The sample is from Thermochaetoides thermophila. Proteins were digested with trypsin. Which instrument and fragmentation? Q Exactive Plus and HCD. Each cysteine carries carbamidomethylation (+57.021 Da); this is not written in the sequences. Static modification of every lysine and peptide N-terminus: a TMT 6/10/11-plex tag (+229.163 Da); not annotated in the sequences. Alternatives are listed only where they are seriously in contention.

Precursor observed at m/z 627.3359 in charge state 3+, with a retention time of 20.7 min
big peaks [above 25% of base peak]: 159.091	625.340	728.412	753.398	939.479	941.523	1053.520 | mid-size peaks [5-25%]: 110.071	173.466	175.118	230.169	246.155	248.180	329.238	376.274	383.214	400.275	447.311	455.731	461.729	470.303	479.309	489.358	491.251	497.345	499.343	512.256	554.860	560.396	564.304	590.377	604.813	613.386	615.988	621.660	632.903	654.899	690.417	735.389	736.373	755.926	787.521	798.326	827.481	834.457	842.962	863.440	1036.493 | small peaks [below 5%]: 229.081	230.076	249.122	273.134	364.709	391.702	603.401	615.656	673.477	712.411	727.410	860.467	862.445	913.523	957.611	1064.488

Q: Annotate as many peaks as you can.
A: 175.12 = y1; 246.16 = y2; 383.21 = y3; 512.26 = y4; 625.34 = y5; 753.40 = y6; 939.48 = y7; 1053.52 = y8; 329.24 = b1; 400.28 = b2; 499.34 = b3; 613.39 = b4; 728.41 = b5; 827.48 = b6; 941.52 = b7; 735.39 = y6-H2O; 736.37 = y6-NH3; 461.73 = y7-NH3²⁺; 1036.49 = y8-NH3; 913.52 = a7; 621.66 = precursor-NH3³⁺; 230.08 = internal ND; 110.07 = imm H; 159.09 = imm W; 230.17 = cleaved tag

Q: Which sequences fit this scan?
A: VAVNDVNWQLEHAR - very strong

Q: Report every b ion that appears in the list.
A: b1, b2, b3, b4, b5, b6 and b7.

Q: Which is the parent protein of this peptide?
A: Uncharacterized protein (CTHT_0035010, G0S6N5, Chaetomium thermophilum), residues 339 to 352.

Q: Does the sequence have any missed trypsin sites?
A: No, none.

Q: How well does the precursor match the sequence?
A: Calculated m/z: 627.3374; error: -2.4 ppm.